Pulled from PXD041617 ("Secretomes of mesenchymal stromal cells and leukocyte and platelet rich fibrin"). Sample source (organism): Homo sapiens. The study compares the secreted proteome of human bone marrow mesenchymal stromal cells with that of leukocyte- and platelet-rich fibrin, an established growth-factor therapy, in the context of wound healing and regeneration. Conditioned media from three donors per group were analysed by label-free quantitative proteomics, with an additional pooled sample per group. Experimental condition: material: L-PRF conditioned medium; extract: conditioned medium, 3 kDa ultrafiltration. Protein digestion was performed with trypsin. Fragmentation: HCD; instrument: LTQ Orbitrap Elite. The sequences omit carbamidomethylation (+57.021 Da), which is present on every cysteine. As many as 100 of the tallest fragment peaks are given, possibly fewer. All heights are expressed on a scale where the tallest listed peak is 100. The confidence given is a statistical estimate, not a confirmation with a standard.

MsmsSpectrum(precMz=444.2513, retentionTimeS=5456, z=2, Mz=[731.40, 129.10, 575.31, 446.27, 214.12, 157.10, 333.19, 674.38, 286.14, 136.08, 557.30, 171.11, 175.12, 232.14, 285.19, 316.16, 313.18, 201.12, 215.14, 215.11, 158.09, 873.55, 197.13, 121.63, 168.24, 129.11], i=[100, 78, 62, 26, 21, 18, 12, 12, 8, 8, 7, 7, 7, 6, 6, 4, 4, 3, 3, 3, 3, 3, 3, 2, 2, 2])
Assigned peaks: 175.12 [y1+]; 232.14 [y2+]; 333.19 [y3+]; 446.27 [y4+]; 575.31 [y5+]; 674.38 [y6+]; 731.40 [y7+]; 157.10 [b1+]; 214.12 [b2+]; 313.18 [b3+]; 158.09 [y1-NH3+]; 215.11 [y2-NH3+]; 316.16 [y3-NH3+]; 557.30 [y5-H2O+]; 129.10 [a1+]; 285.19 [a3+]; 197.13 [int(LT-H2O)]; 215.14 [int(LT)]; 286.14 [int(GVE)]; 129.11 [immonium R]
Likeliest peptide: (+43.01)-IGVELTGR
Confidence: good
Modified residues: carbamylation on the N-terminus
Calculated mass: 886.4872 Da
Precursor error: +0.9 ppm
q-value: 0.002
Neutral mass: 886.488 Da